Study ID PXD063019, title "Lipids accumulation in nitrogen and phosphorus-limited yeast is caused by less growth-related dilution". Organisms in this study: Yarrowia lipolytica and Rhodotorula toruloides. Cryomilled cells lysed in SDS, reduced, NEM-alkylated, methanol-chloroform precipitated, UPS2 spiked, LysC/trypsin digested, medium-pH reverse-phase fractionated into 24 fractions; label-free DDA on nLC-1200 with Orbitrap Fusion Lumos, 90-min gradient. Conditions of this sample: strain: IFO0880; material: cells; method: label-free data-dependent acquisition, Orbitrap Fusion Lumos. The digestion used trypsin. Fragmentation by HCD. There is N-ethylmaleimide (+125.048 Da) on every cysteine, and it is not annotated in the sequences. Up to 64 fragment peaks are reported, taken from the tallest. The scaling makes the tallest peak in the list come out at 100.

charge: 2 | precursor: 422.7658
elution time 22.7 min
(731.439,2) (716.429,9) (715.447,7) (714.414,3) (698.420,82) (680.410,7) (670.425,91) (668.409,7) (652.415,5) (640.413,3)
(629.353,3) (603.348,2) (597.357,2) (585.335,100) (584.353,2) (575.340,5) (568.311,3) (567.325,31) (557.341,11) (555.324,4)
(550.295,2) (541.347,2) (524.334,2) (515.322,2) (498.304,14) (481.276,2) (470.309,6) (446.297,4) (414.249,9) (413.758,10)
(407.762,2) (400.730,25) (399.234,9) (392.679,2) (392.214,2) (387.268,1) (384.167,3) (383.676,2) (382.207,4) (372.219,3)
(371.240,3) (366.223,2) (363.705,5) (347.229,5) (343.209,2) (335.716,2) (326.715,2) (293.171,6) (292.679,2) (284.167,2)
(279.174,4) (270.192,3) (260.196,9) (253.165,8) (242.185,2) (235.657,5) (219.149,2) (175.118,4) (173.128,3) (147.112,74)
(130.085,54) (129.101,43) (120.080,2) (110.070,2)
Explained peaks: 147.112 [y(1) +K] | 260.196 [y(2) +I] | 347.229 [y(3) +S] | 446.297 [y(4) +V] | 575.340 [y(5) +E] | 731.439 [y(6) +R] | 366.223 [y(6) 2+] | 270.192 [b(2) +IR] | 399.234 [b(3) +E] | 498.304 [b(4) +V] | 585.335 [b(5) +S] | 293.171 [b(5) 2+] | 698.420 [b(6) +I] | 129.101 [y(1)-H2O] | 130.085 [y(1)-NH3] | 242.185 [y(2)-H2O] | 714.414 [y(6)-NH3] | 253.165 [b(2)-NH3] | 382.207 [b(3)-NH3] | 481.276 [b(4)-NH3] | 567.325 [b(5)-H2O] | 568.311 [b(5)-NH3] | 284.167 [b(5)-H2O 2+] | 680.410 [b(6)-H2O] | 371.240 [a(3)] | 470.309 [a(4)] | 557.341 [a(5)] | 670.425 [a(6)] | 413.758 [precursor-H2O 2+] | 414.249 [precursor-NH3 2+]
Hits: {"IREVSIK": "99%"}
Mods: none
Elemental formula: C37H69N11O11
Calculated monoisotopic mass: 843.5178 Da
Intensity explained: 83%
Bond coverage: 6 of 6
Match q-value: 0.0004
Neutral mass: 843.517 Da
Order not shown by the fragments: none